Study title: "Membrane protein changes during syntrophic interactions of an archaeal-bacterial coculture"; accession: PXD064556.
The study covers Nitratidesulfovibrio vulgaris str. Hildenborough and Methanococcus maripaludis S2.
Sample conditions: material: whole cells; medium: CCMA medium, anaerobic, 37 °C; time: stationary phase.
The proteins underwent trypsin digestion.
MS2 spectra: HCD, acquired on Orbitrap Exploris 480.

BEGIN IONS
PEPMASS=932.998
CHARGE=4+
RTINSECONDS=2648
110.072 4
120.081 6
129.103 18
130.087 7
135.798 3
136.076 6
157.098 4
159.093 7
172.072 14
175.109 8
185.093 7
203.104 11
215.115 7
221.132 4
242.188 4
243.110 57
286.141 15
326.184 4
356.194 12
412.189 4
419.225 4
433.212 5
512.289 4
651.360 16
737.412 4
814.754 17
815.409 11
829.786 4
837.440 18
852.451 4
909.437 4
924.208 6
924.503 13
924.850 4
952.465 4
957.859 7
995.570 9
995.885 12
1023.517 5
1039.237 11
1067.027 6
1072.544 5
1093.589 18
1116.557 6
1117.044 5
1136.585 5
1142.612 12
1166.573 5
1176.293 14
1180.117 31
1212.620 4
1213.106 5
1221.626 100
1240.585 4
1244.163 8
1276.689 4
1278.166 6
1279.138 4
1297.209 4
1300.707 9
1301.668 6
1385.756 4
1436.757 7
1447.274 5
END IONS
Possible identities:
1. TTTFYMLTGIIKPTAGIVRLDGQDIADWPLHER, 90%
Molecular formula: C169H266N44O49S | Share of listed intensity explained: 38% | Cleavages seen: 13 of 32 | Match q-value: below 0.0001 | Observed mass: 3727.963 Da | Residues whose order the peaks leave open: T3-F4, M6-L7, G9-I10, P13-D24, I25-A26, P29-H31, E32-R33
Matched peaks:
Imm-H 110.07
Imm-F 120.08
Imm-Y 136.08
Imm-W 159.09
a2 175.11
b2-H2O 185.09
b2 203.10
b3-H2O 286.14
y5^2 326.18
int. TFY 412.19
y6^2 419.23
b4-H2O 433.21
y5 651.36
y22^3 829.79
y6 837.44
y7 952.47
y26^3 957.86
y28^3 1039.24
y19-NH3^2 1072.54
y29^3 1093.59
y9 1136.59
b31^3 1142.61
y31^3 1176.29
y21^2 1180.12
y22^2 1244.16
y23^2 1300.71
y25^2 1385.76